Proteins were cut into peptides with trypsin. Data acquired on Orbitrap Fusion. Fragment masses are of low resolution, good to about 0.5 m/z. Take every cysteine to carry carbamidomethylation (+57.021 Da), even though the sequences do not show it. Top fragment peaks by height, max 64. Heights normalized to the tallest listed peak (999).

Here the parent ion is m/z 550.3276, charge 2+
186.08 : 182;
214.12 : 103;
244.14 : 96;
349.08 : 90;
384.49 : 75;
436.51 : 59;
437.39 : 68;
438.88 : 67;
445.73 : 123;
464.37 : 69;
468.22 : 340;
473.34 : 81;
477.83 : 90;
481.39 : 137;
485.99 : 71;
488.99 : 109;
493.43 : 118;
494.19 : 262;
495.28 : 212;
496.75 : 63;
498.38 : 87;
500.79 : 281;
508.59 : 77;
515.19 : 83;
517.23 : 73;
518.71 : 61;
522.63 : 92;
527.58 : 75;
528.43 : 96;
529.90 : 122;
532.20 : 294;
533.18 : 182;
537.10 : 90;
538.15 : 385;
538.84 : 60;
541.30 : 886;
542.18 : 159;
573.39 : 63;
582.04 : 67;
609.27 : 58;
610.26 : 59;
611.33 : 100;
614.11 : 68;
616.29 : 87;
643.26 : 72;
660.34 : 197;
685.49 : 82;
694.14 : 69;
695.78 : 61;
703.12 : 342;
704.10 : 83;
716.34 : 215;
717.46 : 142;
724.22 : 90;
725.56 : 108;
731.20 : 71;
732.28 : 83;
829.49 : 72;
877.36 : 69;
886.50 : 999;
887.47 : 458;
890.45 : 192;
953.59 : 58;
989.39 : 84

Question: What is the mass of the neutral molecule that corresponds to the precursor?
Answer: Using (m/z − 1.00728) × 2, the mass is 1098.641 Da.

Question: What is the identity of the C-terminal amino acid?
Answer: It is lysine (K).

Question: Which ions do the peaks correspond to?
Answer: 716.34 [y7+], 829.49 [y8+], 886.50 [y9+], 493.43 [y10++], 214.12 [b2+], 498.38 [b5+], 611.33 [b6+], 953.59 [b10+], 186.08 [a2+], 541.30 [p-H2O++], 887.47 [y9+ iso1]

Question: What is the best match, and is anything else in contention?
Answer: NVGINLGSVVK
Conf.: firm, 99%
Close rivals: none

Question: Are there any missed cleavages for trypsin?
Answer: Zero.

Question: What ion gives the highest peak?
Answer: The peak at m/z 886.50 is the ion y9+, which here means the last 9 residues (GINLGSVVK), charge 1+.